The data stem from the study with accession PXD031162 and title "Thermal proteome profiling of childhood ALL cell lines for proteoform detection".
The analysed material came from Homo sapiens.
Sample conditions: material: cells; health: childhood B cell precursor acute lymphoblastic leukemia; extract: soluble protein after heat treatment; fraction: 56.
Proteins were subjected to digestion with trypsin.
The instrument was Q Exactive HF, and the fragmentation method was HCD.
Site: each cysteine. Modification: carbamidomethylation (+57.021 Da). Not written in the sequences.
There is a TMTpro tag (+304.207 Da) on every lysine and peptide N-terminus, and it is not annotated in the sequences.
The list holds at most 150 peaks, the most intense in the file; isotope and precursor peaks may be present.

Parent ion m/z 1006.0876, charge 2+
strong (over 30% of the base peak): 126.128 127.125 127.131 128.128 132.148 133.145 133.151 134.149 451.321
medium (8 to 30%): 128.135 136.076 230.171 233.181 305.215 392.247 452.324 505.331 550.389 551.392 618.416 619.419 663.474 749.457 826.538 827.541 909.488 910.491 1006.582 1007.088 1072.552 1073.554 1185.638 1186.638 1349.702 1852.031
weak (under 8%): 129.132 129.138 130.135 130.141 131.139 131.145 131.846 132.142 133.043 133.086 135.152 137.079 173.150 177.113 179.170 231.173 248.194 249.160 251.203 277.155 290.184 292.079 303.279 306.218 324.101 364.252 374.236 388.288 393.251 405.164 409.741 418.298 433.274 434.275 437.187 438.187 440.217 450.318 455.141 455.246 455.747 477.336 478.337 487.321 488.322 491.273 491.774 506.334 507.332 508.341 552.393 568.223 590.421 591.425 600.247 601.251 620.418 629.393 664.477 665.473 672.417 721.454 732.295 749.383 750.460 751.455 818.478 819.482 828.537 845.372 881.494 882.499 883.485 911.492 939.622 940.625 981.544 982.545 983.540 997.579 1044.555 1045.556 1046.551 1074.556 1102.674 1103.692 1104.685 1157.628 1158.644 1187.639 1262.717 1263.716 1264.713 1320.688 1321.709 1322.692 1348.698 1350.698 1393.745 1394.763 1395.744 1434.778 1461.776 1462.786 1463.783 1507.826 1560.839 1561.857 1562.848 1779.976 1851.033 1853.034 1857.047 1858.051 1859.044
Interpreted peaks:
126.128  reporter
127.125  reporter
127.131  reporter
128.128  reporter
128.135  reporter
129.132  reporter
129.138  reporter
130.135  reporter
130.141  reporter
131.139  reporter
131.145  reporter
132.142  reporter
132.148  reporter
133.043  C(cam) immonium
133.145  reporter
133.151  reporter
134.149  reporter
135.152  reporter
136.076  Y immonium
137.079  Y immonium M+1
249.160  internal-YL-28
277.155  internal-YL
292.079  internal-MC
305.215  tag ion
306.218  tag ion M+1
324.101  internal-CY
364.252  a1
392.247  b1
393.251  b1 M+1
405.164  internal-LMC
437.187  internal-CYL
438.187  internal-CYL M+1
440.217  internal-YLY
451.321  y1
452.324  y1 M+1
455.141  internal-MCY
477.336  a2
478.337  a2 M+1
487.321  b2-18
488.322  b2-18 M+1
505.331  b2
506.334  b2 M+1
550.389  y2
551.392  y2 M+1
552.393  y2 M+2
568.223  internal-LMCY
590.421  a3
591.425  a3 M+1
600.247  internal-CYLY
601.251  internal-CYLY M+1
618.416  b3
619.419  b3 M+1
620.418  b3 M+2
663.474  y3
664.477  y3 M+1
749.457  b4
750.460  b4 M+1
826.538  y4
827.541  y4 M+1
828.537  y4 M+2
881.494  a5
882.499  a5 M+1
909.488  b5
910.491  b5 M+1
911.492  b5 M+2
939.622  y5
940.625  y5 M+1
997.579  parent-17^2
1044.555  a6
1045.556  a6 M+1
1046.551  a6 M+2
1072.552  b6
1073.554  b6 M+1
1074.556  b6 M+2
1185.638  b7
1262.717  y7
1348.698  b8
1393.745  y8
1461.776  b9
1560.839  b10
Peptide: SLLMCYLYIVK, near certain, 99%
Elemental formula: C82[13C]14H157N15[15N]4O22S2; Calculated monoisotopic mass: 2010.1543 Da; Mass error: +3.2 ppm; Matched intensity: 82%; Bond coverage: 10 of 10; Protein: Dedicator of cytokinesis protein 11 (DOCK11, Q5JSL3); Protein positions: 1281-1291; Taxon: Homo sapiens; Measured neutral mass: 2010.161 Da; Stretches of unproven order: none